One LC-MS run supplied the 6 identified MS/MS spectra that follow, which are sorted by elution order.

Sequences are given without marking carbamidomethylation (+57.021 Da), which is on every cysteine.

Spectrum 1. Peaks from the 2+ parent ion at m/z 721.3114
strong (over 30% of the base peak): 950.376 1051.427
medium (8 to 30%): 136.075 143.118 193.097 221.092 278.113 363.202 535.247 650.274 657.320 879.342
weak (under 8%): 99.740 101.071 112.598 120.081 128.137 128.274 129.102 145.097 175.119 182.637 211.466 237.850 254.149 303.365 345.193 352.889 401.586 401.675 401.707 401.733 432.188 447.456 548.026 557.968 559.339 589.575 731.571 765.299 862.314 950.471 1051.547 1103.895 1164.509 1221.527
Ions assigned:
y_1 +R	175.119
y_5	535.247
y_6 +D	650.274
y_7 +D	765.299
y_8 +N	879.342
y_9 +A	950.376
y_10 +T	1051.427
y_11 +I	1164.509
y_12 +G	1221.527
b_2 +GY	221.092
b_3 +G	278.113
y_8-NH3	862.314
a_2	193.097
Y immonium	136.075
Ranking:
* GYGITANDDSSGER (secure, 99%)
Mods: none
Elemental formula: C57H88N18O26
Intensity explained: 75%

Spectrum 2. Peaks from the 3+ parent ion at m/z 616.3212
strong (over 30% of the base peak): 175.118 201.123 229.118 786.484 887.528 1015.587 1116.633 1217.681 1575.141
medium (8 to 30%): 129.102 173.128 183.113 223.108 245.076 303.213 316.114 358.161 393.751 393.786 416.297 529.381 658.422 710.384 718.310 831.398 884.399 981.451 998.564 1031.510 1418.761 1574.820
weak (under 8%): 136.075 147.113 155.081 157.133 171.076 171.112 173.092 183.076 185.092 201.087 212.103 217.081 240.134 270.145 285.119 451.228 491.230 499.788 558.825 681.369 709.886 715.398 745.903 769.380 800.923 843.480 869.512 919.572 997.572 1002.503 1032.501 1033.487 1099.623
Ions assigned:
y_1 +R	175.118
y_2 +K	303.213
y_3 +L	416.297
y_4 +L	529.381
y_5 +E	658.422
y_6 +Q	786.484
y_7 +T	887.528
y_8 +Q	1015.587
y_9 +T	1116.633
y_9^2	558.825
y_10 +T	1217.681
y_12^2 +GS	681.369
y_13 +G	1418.761
y_13^2	709.886
b_2 +LD	229.118
b_3 +E	358.161
y_7-H2O	869.512
y_8-H2O	997.572
y_8-NH3	998.564
y_8-NH3^2	499.788
y_15-H2O^2	800.923
a_2	201.123
internal EA-CO	173.092
internal EA-H2O	183.076
internal EA	201.087
internal DE-CO	217.081
internal DE	245.076
internal DEA	316.114
Ranking:
* LDEAGGSTTQTQELLKR (secure, 99%)
Mods: none
Elemental formula: C76H131N23O30
Intensity explained: 65%

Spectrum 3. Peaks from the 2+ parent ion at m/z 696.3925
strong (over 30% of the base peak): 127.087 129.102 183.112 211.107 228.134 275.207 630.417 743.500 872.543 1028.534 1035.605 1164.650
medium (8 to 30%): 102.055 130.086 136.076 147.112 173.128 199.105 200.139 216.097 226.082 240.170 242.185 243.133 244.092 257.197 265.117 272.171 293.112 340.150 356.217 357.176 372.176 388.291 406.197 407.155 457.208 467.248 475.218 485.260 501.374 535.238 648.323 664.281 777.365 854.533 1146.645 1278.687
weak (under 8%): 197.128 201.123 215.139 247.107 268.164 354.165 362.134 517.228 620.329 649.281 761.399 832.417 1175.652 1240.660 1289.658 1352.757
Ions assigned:
y_1 +K	147.112
y_2 +K	275.207
y_3 +L	388.291
y_4 +L	501.374
y_5 +E	630.417
y_6 +I	743.500
y_7 +E	872.543
y_8 +Y	1035.605
y_9 +E	1164.650
y_10 +N	1278.687
b_2 +LN	228.134
b_3 +E	357.176
b_5 +YE	649.281
y_1-H2O	129.102
y_1-NH3	130.086
y_2-H2O	257.197
y_7-H2O	854.533
y_9-H2O	1146.645
b_2-NH3	211.107
b_3-NH3	340.150
a_2	200.139
internal EI-CO	215.139
internal NE-CO	216.097
internal NE-H2O	226.082
internal LK	242.185
internal EI	243.133
internal NE	244.092
internal EY-CO	265.117
internal EY	293.112
internal EIE-H2O	354.165
internal IEL	356.217
internal EIE	372.176
internal YEI	406.197
internal NEY	407.155
internal EIEL	485.260
internal EYEI	535.238
E immonium	102.055
Y immonium	136.076
Ranking:
* LNEYEIELLKK (secure, 99%)
Mods: none
Elemental formula: C64H106N14O20
Intensity explained: 73%

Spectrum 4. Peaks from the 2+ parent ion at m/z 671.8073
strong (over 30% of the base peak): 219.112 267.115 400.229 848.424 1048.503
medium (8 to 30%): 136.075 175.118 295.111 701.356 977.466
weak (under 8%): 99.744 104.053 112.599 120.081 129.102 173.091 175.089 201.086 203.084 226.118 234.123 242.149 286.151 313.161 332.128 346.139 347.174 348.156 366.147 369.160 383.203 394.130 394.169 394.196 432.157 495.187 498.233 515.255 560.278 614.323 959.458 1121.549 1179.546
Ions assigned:
y_1 +R	175.118
y_3 +PQ	400.229
y_4 +D	515.255
y_5 +V	614.323
y_6 +S	701.356
y_7 +F	848.424
y_8 +E	977.466
y_9 +A	1048.503
y_10 +M	1179.546
b_2 +YM	295.111
b_3 +A	366.147
b_4 +E	495.187
y_2-NH3	286.151
y_3-NH3	383.203
y_4-NH3	498.233
y_8-H2O	959.458
a_2	267.115
internal AE-CO	173.091
internal MA-CO	175.089
internal AE	201.086
internal MA	203.084
internal PQ	226.118
internal MAE	332.128
internal AEF	348.156
M immonium	104.053
F immonium	120.081
Y immonium	136.075
Ranking:
* YMAEFSVDPQR (secure, 99%)
Mods: none
Elemental formula: C59H87N15O19S
Intensity explained: 85%

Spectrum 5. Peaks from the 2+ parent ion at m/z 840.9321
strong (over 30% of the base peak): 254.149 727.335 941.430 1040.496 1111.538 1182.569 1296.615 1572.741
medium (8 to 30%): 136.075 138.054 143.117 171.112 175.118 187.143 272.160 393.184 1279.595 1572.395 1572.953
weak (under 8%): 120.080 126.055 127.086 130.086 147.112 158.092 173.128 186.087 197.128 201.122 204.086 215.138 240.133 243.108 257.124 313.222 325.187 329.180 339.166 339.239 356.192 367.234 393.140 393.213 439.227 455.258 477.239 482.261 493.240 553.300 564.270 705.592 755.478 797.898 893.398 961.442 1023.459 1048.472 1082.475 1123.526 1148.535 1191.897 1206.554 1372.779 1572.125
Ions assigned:
y_1 +R	175.118
y_4 +TSN	477.239
y_5 +S	564.270
y_6 +Y	727.335
y_8 +VD	941.430
y_9 +V	1040.496
y_10 +A	1111.538
y_11 +A	1182.569
y_12 +N	1296.615
b_2 +GI	171.112
b_3 +T	272.160
y_1-NH3	158.092
y_12-NH3	1279.595
b_3-H2O	254.149
b_4-H2O	367.234
b_5-NH3	482.261
b_6-NH3	553.300
a_2	143.117
internal NA	186.087
internal IT-CO	187.143
internal IT-H2O	197.128
internal IT	215.138
internal NAA	257.124
internal TIN	329.180
internal NAAV	356.192
Y immonium	136.075
Ranking:
* GITINAAVVDYSTSNR (secure, 99%)
Mods: none
Elemental formula: C71H117N21O26
Intensity explained: 75%

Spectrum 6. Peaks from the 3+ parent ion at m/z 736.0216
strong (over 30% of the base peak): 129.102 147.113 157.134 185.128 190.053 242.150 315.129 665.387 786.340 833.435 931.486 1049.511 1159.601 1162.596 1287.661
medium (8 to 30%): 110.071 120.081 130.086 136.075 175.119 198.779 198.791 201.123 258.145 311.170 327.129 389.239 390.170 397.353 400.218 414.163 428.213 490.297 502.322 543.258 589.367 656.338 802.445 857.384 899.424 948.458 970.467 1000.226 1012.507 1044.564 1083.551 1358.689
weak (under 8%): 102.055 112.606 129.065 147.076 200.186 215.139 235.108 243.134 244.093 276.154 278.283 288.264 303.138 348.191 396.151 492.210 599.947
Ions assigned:
y_1 +R	175.119
y_4 +TTL	490.297
y_5 +V	589.367
y_7 +ED	833.435
y_8 +D	948.458
y_9 +T	1049.511
y_10 +L	1162.596
b_1 +(+42.01)-M(+15.99)	190.053
b_2 +L	303.138
b_3 +S	390.170
internal PND	327.129
internal SPND	414.163
E immonium	102.055
Ranking:
* (+42.01)-M(+15.99)LSPNDSLQLTDEDVTTLR (secure, 99%)
Mods: acetylation on the N-terminus and oxidation on M1
Elemental formula: C91H152N24O37S
Intensity explained: 31%
Probable co-eluting peptide: IAGADIEHYLLEK [z=2] - y_1 147.113, b_2 185.128, b_3 242.150, y_2 276.154, y_3 389.239, b_5 428.213, y_4 502.322, y_5 665.387, y_6 802.445, y_7 931.486, b_9 970.467, b_10 1083.551, y_9 1159.601, y_11 1287.661, y_12 1358.689

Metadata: Source species: Schistosoma mansoni. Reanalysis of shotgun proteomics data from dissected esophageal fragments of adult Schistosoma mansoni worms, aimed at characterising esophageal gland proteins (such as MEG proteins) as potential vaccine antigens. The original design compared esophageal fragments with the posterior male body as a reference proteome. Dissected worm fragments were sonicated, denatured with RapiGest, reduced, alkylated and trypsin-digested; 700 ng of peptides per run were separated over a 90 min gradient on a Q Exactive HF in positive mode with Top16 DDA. The sample: material: esophageal fragment of adult worm; time: adult, 45 days after mouse infection. Digested with trypsin. Note that the instrument was Q Exactive HF.